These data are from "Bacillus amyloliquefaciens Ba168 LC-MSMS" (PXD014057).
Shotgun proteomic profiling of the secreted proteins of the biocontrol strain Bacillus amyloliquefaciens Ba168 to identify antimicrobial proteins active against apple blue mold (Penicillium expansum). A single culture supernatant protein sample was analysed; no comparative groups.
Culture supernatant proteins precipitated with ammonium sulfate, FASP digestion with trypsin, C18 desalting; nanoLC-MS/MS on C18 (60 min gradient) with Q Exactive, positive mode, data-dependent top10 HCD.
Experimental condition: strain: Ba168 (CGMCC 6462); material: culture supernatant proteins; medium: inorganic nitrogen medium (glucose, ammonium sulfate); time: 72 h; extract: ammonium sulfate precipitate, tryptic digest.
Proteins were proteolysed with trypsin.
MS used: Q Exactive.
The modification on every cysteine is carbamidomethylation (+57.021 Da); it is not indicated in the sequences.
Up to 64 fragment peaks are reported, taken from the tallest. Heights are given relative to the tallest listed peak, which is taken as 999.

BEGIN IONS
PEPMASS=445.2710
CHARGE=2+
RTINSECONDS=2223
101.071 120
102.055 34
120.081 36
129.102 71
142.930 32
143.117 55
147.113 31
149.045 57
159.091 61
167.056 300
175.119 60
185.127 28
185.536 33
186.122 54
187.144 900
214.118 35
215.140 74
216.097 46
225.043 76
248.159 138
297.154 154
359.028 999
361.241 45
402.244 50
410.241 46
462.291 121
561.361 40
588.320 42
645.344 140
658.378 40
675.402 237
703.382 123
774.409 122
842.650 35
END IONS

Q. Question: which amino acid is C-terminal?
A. The residue is lysine (K).

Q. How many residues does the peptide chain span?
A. Peptide length = 8 residues.

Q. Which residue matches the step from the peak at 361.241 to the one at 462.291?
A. The separation is 101.050, consistent with threonine (T) at residue mass 101.048.

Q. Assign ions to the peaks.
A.
y_1+ +K 147.113
y_2+ +T 248.159
y_3+ +L 361.241
y_4+ +T 462.291
y_5+ +V 561.361
y_6+ +N 675.402
b_2+ +TL 215.140
y_1-H2O+ 129.102
y_6-NH3+ 658.378
b_4-H2O+ 410.241
a_2+ 187.144

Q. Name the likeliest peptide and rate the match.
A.
* TLNVTLTK (almost certain, 99%)

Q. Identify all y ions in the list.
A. y1, y2, y3, y4, y5 and y6.